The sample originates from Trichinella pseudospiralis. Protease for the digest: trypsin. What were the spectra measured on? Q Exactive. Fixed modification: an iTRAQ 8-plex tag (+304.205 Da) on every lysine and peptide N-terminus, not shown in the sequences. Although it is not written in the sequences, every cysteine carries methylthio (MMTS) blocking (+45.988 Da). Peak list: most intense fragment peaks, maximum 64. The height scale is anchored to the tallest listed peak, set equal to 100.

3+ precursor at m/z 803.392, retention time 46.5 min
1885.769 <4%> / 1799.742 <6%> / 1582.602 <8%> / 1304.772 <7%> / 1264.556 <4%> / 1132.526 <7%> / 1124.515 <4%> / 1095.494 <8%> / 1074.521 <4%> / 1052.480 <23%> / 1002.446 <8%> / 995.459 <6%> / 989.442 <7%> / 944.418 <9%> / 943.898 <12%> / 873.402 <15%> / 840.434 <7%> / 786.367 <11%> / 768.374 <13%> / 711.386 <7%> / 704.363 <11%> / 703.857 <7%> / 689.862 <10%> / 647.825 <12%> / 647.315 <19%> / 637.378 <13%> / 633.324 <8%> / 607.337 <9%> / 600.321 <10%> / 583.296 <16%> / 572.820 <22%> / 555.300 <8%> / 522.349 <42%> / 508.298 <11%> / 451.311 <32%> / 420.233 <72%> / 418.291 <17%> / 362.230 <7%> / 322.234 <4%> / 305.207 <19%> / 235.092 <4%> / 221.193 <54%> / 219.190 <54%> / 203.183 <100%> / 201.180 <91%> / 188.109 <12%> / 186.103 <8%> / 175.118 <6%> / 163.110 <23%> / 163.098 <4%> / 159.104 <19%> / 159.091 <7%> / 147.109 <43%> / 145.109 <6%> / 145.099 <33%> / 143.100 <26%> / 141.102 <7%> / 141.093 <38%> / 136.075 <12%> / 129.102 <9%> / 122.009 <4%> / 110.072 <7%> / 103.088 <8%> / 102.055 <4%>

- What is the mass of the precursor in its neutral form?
  2407.154 Da [(m/z − 1.00728) × 3].

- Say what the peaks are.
  y1+ +K 451.311; y2+ +A 522.349; y3+ +D 637.378; y4+ +C 786.367; y5+ +S 873.402; y6+ +E 1002.446; b1+ +D 420.233; b2+ +Y 583.296; b3++ +K 508.298; b4++ +E 572.820; b5++ +C 647.315; b6++ +I 703.857; b7++ +E 768.374; b10++ +SCD 943.898; a2+ 555.300; immonium E 102.055; immonium Y 136.075; intact tag 305.207; b6++ 13C 704.363

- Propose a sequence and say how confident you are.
  DYKECIESCDAK 0.99

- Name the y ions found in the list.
  y1, y2, y3, y4, y5 and y6.

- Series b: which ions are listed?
  b1, b2, b3, b4, b5, b6, b7 and b10.

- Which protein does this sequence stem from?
  Uncharacterized protein (T4A_4400, A0A0V1ENT4), residues 182 to 193 (not unique: other genes encoding it, 5).

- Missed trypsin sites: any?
  Yes; the enzyme missed 1, after K3.